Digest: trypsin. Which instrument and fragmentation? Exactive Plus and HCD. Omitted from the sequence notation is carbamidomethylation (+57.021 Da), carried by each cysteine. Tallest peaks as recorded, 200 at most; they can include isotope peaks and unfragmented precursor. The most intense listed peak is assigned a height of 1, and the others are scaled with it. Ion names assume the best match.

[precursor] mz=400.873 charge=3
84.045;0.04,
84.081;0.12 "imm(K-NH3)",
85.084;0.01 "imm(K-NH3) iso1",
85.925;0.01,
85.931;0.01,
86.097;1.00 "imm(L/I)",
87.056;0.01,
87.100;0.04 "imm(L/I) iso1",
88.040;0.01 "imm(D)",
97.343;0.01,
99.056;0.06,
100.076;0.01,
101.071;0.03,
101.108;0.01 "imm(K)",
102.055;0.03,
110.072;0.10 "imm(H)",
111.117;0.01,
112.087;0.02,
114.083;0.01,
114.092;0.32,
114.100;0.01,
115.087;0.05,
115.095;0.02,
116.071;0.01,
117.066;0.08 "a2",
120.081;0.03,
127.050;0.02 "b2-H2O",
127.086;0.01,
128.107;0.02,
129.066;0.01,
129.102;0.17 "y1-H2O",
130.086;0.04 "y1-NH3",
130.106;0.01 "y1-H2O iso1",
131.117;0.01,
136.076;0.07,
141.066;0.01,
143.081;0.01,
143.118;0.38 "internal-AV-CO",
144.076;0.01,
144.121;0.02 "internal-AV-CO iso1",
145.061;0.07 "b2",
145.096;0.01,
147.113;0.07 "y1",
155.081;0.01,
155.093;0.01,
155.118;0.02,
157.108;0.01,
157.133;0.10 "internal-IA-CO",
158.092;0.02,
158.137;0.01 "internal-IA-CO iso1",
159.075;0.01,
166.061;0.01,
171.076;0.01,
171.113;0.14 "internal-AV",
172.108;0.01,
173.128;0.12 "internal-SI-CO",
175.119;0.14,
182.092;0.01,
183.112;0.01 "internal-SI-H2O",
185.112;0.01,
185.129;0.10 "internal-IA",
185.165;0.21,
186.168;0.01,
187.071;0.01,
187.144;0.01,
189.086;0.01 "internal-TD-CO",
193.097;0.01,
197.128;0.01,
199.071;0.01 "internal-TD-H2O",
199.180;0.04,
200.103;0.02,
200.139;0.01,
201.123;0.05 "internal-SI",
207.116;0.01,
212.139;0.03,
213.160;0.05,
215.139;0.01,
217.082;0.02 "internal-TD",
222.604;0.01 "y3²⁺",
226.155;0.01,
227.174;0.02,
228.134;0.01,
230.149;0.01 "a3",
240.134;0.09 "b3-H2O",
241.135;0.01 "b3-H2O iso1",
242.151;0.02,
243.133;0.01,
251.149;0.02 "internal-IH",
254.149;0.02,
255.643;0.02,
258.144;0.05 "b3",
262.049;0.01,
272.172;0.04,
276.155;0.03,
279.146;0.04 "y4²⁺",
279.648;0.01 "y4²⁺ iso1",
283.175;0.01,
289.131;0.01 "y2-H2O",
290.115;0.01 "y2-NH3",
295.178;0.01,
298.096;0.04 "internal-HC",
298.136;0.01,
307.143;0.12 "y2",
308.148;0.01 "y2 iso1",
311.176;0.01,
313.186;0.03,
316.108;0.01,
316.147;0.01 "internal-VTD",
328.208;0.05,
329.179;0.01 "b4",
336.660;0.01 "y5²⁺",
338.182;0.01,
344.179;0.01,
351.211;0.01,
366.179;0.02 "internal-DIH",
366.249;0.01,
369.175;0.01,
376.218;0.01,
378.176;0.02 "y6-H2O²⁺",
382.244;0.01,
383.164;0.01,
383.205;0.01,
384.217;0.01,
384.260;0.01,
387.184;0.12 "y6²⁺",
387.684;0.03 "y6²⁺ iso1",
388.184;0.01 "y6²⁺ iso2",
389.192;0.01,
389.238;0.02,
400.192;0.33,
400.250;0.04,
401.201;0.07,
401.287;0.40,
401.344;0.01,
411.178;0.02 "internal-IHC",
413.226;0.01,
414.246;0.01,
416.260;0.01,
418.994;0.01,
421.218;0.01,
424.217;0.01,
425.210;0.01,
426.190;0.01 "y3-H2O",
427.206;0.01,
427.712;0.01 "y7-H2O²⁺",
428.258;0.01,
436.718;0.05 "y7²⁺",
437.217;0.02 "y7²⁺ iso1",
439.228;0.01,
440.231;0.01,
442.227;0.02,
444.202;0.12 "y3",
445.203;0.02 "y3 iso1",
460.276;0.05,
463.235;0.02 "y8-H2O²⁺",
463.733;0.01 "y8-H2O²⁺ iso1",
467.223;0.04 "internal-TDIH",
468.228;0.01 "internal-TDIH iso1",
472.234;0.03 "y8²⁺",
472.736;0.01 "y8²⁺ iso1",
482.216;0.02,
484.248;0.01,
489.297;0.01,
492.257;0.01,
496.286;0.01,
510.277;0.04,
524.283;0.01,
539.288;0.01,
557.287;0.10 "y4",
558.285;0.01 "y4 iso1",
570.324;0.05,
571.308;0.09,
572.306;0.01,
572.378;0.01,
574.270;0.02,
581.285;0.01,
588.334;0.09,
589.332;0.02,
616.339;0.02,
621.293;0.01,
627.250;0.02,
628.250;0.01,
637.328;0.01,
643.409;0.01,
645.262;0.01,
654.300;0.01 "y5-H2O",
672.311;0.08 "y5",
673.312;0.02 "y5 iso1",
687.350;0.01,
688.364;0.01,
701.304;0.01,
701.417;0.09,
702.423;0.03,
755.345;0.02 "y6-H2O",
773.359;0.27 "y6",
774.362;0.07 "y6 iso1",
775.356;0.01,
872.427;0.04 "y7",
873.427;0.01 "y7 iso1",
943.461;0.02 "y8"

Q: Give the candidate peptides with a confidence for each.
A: GSIAVTDIHCK
Assignment confidence: 99%

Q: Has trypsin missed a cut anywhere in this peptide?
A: No missed sites.

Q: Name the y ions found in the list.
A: y1, y2, y3, y4, y5, y6, y7 and y8.